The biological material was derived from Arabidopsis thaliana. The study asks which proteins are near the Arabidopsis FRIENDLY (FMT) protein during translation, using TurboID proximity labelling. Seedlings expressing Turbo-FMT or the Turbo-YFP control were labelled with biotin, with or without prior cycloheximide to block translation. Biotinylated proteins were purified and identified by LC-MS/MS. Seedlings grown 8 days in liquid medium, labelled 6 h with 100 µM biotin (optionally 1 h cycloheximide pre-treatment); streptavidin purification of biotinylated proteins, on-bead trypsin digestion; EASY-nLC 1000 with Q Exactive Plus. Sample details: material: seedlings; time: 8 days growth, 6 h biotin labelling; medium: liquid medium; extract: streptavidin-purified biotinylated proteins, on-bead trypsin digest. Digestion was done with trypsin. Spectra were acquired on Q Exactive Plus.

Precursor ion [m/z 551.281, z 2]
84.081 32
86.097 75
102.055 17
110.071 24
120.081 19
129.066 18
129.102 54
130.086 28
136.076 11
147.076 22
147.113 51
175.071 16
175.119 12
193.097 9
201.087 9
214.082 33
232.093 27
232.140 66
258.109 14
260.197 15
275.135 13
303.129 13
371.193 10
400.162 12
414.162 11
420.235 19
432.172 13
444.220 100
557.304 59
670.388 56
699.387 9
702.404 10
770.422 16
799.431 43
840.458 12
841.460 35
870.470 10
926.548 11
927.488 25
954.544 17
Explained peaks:
  86.097 imm. L/I
  102.055 imm. E
  129.066 internal GA
  147.076 a(2)
  175.071 b(2)
  175.119 y(1)
  201.087 internal AE
  214.082 b(3)-H2O
  232.093 b(3)
  232.140 y(2)
  258.109 internal GAE
  275.135 a(4)
  303.129 b(4)
  371.193 internal GAEL
  414.162 b(5)-H2O
  432.172 b(5)
  444.220 y(4)
  557.304 y(5)
  670.388 y(6)
  799.431 y(7)
  870.470 y(8)
  927.488 y(9)
Candidate sequences:
1. SSGAELLPDGR - 99%
Modifications: none
Formula: C45H76N14O18
Monoisotopic mass: 1100.5462 Da
Intensity explained: 63%
Order not shown by the fragments: P8-D9